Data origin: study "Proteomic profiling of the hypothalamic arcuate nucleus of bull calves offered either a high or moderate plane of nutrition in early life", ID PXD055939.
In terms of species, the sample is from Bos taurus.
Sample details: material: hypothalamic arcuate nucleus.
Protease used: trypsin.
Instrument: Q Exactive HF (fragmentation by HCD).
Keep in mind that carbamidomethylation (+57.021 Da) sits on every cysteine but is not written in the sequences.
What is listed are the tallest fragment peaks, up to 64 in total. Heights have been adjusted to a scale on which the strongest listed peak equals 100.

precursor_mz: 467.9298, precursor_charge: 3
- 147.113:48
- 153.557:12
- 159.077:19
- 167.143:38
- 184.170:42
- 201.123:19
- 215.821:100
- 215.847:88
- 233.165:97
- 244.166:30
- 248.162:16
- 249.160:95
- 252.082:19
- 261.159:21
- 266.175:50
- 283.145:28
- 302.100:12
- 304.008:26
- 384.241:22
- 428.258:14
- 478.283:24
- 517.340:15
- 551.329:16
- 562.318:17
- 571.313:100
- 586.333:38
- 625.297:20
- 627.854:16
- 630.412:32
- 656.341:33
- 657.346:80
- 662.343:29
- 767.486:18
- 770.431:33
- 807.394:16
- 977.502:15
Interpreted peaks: y11^2 (571.313), a2 (233.165), y1 (147.113), y6 (630.412), y9^2 (478.283), y7^2 (384.241), b2 (261.159), y7 (767.486), y11-18^2 (562.318), y12^2 (627.854), y5 (517.340)
Call: FLADTSHLLSAVK - 99%
Error: +0.9 ppm | Matched intensity: 32% | Cleavages seen: 7 of 12 | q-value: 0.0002 | Order not fixed by the main ion series: A3-D4, T5-S6, L9-V12